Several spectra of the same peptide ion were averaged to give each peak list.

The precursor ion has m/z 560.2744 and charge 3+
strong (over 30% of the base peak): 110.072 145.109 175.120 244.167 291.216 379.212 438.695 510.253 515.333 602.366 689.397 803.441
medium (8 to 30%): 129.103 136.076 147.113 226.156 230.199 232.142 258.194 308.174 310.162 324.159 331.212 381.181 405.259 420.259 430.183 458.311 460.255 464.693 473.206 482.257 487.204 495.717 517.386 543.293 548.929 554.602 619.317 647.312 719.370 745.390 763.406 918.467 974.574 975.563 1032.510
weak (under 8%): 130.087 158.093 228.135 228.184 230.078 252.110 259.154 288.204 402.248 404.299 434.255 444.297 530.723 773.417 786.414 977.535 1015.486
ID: [+144.1021]-YAMHNDNSSGGLIR (high, 99%)
Modifications: an iTRAQ 4-plex tag on the N-terminus | Molecular formula: C67[13C]3H111N22[15N]O23S | Monoisotopic mass: 1677.8015 Da | Matched intensity: 65% | Cleavages seen: 12 of 13
Identified fragments: H immonium (110.072) | Y immonium (136.076) | tag ion (145.109) | y1-NH3+ (158.093) | y1+ (175.120) | GGL internal (228.135) | ND internal (230.078) | HN internal (252.110) | y2+ (288.204) | b1+ (308.174) | b4++ (324.159) | b2+ (379.212) | b5++ (381.181) | b6-NH3++ (430.183) | b6++ (438.695) | y4+ (458.311) | a3+ (482.257) | b7-NH3++ (487.204) | b7++ (495.717) | b3+ (510.253) | y5+ (515.333) | b8-NH3++ (530.723) | precursor-NH3+++ (554.602) | y6+ (602.366) | a4+ (619.317) | b4+ (647.312) | y7+ (689.397) | y8-NH3+ (786.414) | y8+ (803.441) | y9+ (918.467) | y10-NH3+ (1015.486) | y10+ (1032.510)

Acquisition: This sample is of Plasmodium falciparum origin. The method of fragmentation was HCD.